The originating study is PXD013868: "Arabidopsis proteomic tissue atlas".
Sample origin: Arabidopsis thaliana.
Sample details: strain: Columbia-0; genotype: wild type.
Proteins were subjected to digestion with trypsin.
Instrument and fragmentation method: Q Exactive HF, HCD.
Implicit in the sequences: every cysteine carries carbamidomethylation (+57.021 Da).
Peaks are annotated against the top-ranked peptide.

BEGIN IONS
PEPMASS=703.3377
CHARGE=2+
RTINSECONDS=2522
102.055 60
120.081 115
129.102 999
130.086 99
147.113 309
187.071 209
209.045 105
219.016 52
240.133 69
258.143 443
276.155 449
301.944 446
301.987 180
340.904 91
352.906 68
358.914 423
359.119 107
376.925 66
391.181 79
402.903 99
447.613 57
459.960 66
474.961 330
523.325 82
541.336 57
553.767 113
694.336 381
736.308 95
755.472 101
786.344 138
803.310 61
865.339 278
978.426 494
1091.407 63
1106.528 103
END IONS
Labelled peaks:
147.113 y1
276.155 y2
391.181 y3
736.308 y6
865.339 y7
978.426 y8
1106.528 y9
553.767 y9++
187.071 b2
541.336 b5
129.102 y1-H2O
130.086 y1-NH3
258.143 y2-H2O
523.325 b5-H2O
102.055 a1
694.336 p-H2O++
Putative IDs: {"EGLKLEETDDEK": "likely", "EGLKLDETEDEK": "unlikely"}
More than one peptide fits the precursor and some of the fragments.